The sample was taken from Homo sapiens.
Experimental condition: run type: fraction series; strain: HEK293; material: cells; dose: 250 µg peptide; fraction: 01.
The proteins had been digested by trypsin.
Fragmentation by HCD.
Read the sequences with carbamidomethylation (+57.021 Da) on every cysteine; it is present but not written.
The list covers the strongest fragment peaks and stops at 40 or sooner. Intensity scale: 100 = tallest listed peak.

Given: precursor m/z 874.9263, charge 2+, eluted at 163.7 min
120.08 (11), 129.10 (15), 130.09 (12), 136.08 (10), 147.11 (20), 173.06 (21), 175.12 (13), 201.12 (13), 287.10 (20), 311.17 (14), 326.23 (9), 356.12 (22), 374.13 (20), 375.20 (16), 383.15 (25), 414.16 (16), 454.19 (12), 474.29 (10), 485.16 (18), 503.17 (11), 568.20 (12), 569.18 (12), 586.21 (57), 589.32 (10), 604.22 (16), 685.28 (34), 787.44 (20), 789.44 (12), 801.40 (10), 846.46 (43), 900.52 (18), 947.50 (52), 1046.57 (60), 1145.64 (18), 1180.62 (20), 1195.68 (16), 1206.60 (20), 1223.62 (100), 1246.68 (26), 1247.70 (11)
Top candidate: (+43.01)-ENSETVVTGSLDDLVK
Posterior probability: 0.99
PTMs: carbamylation on the N-terminus
Elemental formula: C72H121N19O31
Monoisotopic mass: 1747.8476 Da
Precursor mass error: -5.5 ppm
Share of listed intensity explained: 58%
Cleavages seen: 12 of 15
Source protein: Superkiller complex protein 8 (SKIC8, Q9GZS3)
Residues: 30-45
Species: Homo sapiens
Order not shown by the fragments: S10-L11, D13-V15
Matched peaks: y1+ 147.11; y4+ 474.29; y5+ 589.32; y7+ 789.44; y8+ 846.46; y9+ 947.50; y10+ 1046.57; y11+ 1145.64; y12+ 1246.68; b1+ 173.06; b2+ 287.10; b3+ 374.13; b4+ 503.17; b5+ 604.22; y1-H2O+ 129.10; y1-NH3+ 130.09; b3-H2O+ 356.12; b4-H2O+ 485.16; b5-H2O+ 586.21; b6-H2O+ 685.28; TV internal 201.12